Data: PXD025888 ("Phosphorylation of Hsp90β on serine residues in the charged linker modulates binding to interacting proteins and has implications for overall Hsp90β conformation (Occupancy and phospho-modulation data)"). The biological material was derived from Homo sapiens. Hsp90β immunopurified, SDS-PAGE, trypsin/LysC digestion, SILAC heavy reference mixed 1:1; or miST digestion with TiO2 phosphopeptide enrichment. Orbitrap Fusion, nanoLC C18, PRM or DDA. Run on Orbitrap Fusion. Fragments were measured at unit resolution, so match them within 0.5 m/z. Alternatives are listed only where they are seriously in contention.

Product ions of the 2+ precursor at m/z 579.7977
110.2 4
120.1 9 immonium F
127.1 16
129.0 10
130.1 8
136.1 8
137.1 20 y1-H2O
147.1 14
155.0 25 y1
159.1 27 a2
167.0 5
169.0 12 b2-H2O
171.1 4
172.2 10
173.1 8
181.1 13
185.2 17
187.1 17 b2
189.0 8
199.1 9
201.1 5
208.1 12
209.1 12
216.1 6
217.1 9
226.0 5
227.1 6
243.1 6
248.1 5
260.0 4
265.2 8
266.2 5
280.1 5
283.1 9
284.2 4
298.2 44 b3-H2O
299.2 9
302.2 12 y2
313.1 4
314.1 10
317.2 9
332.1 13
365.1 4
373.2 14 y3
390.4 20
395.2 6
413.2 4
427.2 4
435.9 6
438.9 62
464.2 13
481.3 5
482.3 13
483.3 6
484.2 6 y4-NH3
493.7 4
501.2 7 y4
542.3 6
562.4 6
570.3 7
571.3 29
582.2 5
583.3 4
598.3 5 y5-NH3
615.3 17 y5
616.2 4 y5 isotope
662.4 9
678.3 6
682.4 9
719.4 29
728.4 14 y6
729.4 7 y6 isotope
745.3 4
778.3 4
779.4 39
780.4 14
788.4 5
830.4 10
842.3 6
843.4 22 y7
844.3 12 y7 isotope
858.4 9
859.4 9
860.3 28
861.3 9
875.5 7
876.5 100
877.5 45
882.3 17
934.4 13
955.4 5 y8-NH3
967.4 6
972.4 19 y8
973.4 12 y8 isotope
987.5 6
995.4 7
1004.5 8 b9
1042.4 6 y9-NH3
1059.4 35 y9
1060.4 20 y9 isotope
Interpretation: VSEDLNQAFK[Label:13C(6)15N(2)]
Confidence in the match: 99%
Close rivals: none close
Modified residues: a heavy SILAC label on K10; Calculated mass: 1157.5808 Da; Error: +0.0 ppm; Matched intensity: 30%; Taxon: Homo sapiens; Observed mass: 1157.581 Da; Order not shown by the fragments: none